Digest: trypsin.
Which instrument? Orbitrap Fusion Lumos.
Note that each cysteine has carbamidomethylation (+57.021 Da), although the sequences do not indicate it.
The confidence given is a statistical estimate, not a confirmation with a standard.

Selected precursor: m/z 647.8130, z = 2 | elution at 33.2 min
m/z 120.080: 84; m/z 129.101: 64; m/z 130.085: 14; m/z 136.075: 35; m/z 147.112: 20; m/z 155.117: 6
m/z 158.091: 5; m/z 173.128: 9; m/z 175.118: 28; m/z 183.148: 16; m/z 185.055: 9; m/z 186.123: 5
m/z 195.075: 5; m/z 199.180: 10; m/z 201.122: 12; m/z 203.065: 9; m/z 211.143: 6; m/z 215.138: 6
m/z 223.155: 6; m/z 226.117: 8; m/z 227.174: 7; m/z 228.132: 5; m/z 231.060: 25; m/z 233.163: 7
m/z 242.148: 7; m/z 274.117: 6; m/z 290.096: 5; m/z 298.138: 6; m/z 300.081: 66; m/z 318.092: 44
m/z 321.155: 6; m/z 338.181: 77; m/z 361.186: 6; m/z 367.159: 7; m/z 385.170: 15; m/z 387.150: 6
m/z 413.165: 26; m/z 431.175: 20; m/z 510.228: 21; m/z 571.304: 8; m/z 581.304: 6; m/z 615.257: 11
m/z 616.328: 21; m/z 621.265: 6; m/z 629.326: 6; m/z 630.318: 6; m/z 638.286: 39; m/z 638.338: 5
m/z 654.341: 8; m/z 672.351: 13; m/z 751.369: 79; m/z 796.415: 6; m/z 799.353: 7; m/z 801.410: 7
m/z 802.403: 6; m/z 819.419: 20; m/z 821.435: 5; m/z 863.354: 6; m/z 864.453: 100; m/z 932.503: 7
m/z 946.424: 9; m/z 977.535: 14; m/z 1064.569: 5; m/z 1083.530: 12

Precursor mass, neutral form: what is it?
Neutral mass = 2 × (m/z − 1.00728) = 1293.611 Da.

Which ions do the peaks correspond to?
y1 (175.118), y2 (338.181), y4 (510.228), y5 (638.286), y6 (751.369), y7 (864.453), y8 (977.535), y9 (1064.569), b2 (231.060), b3 (318.092), b4 (431.175), y1-NH3 (158.091), y2-NH3 (321.155), y5-NH3 (621.265), b3-H2O (300.081), b4-H2O (413.165), a2 (203.065), a3 (290.096), internal-SI-CO (173.128), internal-II-CO (199.180), internal-SI (201.122), internal-II (227.174), internal-IQ (242.148), immonium Y (136.075)

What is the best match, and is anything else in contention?
DDSIIIQGDYR (99%)

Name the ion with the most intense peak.
m/z 864.453 is y7: the last 7 residues (IIQGDYR), charge 1+.